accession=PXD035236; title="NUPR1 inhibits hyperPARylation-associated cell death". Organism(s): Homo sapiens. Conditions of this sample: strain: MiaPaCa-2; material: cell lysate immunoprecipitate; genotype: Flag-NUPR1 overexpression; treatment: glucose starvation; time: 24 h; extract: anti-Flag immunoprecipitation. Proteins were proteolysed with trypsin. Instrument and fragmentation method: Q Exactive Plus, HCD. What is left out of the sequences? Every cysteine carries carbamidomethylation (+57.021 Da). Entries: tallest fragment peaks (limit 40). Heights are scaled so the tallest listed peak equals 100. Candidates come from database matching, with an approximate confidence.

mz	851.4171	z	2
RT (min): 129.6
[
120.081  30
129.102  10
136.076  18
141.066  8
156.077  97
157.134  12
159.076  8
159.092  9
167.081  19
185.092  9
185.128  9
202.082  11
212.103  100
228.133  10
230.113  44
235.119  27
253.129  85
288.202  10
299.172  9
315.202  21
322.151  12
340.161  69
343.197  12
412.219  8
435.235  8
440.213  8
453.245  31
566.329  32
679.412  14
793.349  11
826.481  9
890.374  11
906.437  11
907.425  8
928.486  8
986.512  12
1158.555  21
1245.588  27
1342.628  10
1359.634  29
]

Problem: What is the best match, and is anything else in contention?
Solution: ASALNSGDCFLLLSPH
Confidence in the match: 0.99

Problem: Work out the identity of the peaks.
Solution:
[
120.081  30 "Imm-F"
129.102  10 "?"
136.076  18 "?"
141.066  8 "b2-H2O"
156.077  97 "y1"
157.134  12 "internal AL-CO"
159.076  8 "b2"
159.092  9 "?"
167.081  19 "internal SP-H2O"
185.092  9 "internal SP"
185.128  9 "internal AL"
202.082  11 "internal NS"
212.103  100 "b3-H2O"
228.133  10 "internal LN"
230.113  44 "b3"
235.119  27 "y2-H2O"
253.129  85 "y2"
288.202  10 "?"
299.172  9 "internal ALN"
315.202  21 "a4"
322.151  12 "y3-H2O"
340.161  69 "y3"
343.197  12 "b4"
412.219  8 "?"
435.235  8 "y4-H2O"
440.213  8 "b5-NH3"
453.245  31 "y4"
566.329  32 "y5"
679.412  14 "y6"
793.349  11 "?"
826.481  9 "y7"
890.374  11 "?"
906.437  11 "?"
907.425  8 "?"
928.486  8 "?"
986.512  12 "y8"
1158.555  21 "y10"
1245.588  27 "y11"
1342.628  10 "?"
1359.634  29 "y12"
]

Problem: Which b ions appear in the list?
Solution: b2, b3 and b4.

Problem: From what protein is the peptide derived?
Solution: Supervillin (SVIL, O95425), residues 1463 to 1478.